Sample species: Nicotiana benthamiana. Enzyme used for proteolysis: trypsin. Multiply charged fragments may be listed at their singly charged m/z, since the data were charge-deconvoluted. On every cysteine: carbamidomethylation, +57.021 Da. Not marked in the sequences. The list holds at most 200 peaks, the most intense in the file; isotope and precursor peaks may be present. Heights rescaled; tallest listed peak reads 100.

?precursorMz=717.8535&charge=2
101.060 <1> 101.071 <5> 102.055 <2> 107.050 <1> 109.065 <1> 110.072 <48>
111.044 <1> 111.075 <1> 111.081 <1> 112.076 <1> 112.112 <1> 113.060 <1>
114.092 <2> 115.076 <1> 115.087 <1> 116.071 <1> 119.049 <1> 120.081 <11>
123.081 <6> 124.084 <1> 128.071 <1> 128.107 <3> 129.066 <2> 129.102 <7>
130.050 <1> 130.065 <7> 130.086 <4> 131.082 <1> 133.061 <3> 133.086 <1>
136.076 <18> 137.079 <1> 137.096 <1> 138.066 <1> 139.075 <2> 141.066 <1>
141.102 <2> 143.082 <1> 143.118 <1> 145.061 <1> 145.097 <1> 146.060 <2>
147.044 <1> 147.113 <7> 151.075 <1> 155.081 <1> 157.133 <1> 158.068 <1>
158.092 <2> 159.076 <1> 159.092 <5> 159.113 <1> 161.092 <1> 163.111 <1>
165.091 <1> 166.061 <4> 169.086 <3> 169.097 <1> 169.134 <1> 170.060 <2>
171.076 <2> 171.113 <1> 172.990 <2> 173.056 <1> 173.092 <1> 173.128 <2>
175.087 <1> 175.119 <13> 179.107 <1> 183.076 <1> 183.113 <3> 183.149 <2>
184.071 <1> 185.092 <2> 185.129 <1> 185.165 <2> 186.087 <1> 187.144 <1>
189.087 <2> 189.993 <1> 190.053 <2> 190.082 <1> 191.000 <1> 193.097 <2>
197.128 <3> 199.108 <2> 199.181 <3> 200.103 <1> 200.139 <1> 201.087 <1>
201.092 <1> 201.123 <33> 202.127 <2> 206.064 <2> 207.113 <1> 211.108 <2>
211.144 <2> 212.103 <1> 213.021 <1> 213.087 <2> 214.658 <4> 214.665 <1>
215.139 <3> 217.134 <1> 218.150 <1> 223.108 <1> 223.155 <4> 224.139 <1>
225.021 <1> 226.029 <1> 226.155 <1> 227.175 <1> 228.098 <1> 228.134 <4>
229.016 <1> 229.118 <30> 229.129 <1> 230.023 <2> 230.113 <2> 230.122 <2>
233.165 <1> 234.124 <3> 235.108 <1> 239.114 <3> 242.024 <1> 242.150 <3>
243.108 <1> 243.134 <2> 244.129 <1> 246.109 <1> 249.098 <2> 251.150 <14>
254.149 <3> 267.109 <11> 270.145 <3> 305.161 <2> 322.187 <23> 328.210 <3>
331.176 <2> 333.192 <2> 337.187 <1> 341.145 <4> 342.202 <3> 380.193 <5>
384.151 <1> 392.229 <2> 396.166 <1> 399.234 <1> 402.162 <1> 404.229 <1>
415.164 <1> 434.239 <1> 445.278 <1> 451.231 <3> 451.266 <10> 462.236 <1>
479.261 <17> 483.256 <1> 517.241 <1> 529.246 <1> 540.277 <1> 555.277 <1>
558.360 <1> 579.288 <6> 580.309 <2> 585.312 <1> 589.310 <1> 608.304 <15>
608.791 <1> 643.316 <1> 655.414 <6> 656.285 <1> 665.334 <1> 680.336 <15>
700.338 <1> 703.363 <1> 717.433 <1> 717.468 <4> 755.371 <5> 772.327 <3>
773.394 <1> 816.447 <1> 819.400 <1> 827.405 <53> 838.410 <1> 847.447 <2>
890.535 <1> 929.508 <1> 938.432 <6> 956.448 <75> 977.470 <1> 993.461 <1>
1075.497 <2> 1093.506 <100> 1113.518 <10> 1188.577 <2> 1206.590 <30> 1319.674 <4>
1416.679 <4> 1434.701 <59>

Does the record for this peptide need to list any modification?
Nope.

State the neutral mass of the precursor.
1433.692 Da, which is the difference m/z − 1.00728 multiplied by 2.

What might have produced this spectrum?
DILHEFTQEFR
Estimated probability: 99%

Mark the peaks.
175.119 (y1) | 322.187 (y2) | 451.231 (y3) | 579.288 (y4) | 680.336 (y5) | 827.405 (y6) | 956.448 (y7) | 1093.506 (y8) | 1206.590 (y9) | 1319.674 (y10) | 229.118 (b2) | 342.202 (b3) | 479.261 (b4) | 608.304 (b5) | 755.371 (b6) | 1113.518 (b9) | 158.092 (y1-NH3) | 305.161 (y2-NH3) | 938.432 (y7-H2O) | 1075.497 (y8-H2O) | 1188.577 (y9-H2O) | 211.108 (b2-H2O) | 838.410 (b7-H2O) | 201.123 (a2) | 451.266 (a4) | 580.309 (a5) | 1434.701 (precursor) | 199.181 (int(IL-CO)) | 212.103 (int(TQ-H2O)) | 223.155 (int(LH-CO)) | 227.175 (int(IL)) | 230.113 (int(TQ)) | 239.114 (int(HE-CO)) | 249.098 (int(HE-H2O)) | 251.150 (int(LH)) | 267.109 (int(HE)) | 380.193 (int(LHE)) | 101.071 (imm Q) | 102.055 (imm E) | 110.072 (imm H) | 120.081 (imm F) | 111.075 (imm H iso1) | 202.127 (a2 iso1)

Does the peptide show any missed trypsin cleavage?
No.

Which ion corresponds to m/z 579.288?
m/z 579.288, ion y4, the last 4 residues (QEFR), charge 1+.

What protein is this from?
Golgi SNAP receptor complex member 1 (LOC104239996, A0A1U7Y2S5, Nicotiana sylvestris), residues 106 to 116 (other genes whose proteins hold it: 2).

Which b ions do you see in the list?
b2, b3, b4, b5, b6 and b9.